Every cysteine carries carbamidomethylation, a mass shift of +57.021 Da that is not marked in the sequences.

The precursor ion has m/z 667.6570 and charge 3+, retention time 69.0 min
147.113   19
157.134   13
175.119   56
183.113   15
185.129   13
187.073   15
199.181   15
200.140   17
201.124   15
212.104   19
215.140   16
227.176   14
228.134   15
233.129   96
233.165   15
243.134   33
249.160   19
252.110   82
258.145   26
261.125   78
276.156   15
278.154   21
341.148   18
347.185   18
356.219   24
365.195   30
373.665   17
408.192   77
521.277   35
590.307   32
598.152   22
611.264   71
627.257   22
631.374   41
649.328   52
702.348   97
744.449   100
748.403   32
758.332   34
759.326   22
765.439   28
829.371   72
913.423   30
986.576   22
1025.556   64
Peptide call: HNIMDFAM[Oxidation]PYFIQVMK
Probability correct: 0.99
Modifications: oxidation on M8 | Elemental formula: C92H137N21O23S3 | Precursor mass error: +6.7 ppm | Share of listed intensity explained: 42% | Bonds covered: 9 of 15 | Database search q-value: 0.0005 | Neutral mass: 1999.949 Da
Fragment annotation: 252.11 [b2]; 261.13 [y2-NH3]; 408.19 [PYF internal]; 829.37 [b7]; 611.26 [b5]; 1025.56 [y8]; 521.28 [PYFI internal]; 758.33 [b6]; 748.40 [y6-NH3]; 365.20 [b3]; 765.44 [y6]; 278.15 [y2]; 147.11 [y1]; 347.19 [b3-H2O]

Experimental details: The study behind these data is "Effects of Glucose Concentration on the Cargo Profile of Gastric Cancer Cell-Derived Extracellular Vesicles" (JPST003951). Sample organism: Mus musculus. Sample conditions: strain: GAN-KP gastric cancer cells; material: extracellular vesicles from conditioned medium. The peptides come from proteins digested with trypsin. Analysis was carried out on Q Exactive.